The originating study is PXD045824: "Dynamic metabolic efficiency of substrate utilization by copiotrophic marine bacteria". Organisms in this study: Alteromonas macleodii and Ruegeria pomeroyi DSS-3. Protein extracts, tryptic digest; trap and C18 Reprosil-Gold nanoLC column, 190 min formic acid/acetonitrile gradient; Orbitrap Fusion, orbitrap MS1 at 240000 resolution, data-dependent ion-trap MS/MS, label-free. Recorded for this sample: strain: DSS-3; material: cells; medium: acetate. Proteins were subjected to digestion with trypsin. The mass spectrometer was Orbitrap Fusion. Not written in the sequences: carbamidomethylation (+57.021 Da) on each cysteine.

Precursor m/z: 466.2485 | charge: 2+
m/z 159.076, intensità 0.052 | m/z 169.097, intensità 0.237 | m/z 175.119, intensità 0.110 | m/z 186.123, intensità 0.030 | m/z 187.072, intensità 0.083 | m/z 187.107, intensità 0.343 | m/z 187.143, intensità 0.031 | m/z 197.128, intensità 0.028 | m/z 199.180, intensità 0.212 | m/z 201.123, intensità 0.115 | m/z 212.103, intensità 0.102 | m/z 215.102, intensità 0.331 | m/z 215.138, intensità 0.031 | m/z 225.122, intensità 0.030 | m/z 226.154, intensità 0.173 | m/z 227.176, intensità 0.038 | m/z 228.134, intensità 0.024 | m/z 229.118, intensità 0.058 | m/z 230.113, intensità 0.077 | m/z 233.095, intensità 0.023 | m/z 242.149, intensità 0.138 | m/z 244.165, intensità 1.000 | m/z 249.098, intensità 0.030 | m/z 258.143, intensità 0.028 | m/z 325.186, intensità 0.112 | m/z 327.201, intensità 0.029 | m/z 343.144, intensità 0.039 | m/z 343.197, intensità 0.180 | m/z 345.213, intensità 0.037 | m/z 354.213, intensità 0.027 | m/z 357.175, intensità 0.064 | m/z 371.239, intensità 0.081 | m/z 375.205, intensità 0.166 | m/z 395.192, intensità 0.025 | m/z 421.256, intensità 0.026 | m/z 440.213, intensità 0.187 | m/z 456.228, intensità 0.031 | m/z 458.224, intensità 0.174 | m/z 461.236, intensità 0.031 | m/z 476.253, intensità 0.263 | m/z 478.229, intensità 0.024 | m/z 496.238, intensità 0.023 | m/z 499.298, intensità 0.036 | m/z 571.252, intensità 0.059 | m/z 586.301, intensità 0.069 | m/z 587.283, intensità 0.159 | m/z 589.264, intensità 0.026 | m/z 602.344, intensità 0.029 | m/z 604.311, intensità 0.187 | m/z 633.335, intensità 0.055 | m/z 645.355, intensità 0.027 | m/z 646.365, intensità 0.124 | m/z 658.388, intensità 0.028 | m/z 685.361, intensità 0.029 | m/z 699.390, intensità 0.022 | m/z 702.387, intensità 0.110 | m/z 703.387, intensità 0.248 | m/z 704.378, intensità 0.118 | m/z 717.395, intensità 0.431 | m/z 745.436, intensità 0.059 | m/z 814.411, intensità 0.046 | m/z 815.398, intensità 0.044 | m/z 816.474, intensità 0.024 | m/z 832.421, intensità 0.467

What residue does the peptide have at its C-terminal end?
That is lysine (K).

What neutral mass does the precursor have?
A neutral mass of 930.482 Da follows from (m/z − 1.00728) × 2.

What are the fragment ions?
244.165 -> y2 +PK, 375.205 -> y3 +M, 476.253 -> y4 +T, 604.311 -> y5 +Q, 717.395 -> y6 +L, 832.421 -> y7 +D, 215.102 -> b2 +VD, 226.154 -> y2-H2O, 586.301 -> y5-H2O, 587.283 -> y5-NH3, 699.390 -> y6-H2O, 814.411 -> y7-H2O, 815.398 -> y7-NH3, 187.107 -> a2, 201.123 -> int DL-CO, 212.103 -> int QT-H2O, 229.118 -> int DL, 230.113 -> int QT, 233.095 -> int TM, 242.149 -> int LQ, 325.186 -> int LQT-H2O, 343.197 -> int LQT, 357.175 -> int DLQ, 458.224 -> int DLQT

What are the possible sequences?
VDLQTMPK
Probability: 99%
Competing matches: none in contention

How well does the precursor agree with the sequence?
Using the theoretical m/z of 466.2495, one obtains an error of -2.2 ppm.

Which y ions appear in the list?
y2, y3, y4, y5, y6 and y7.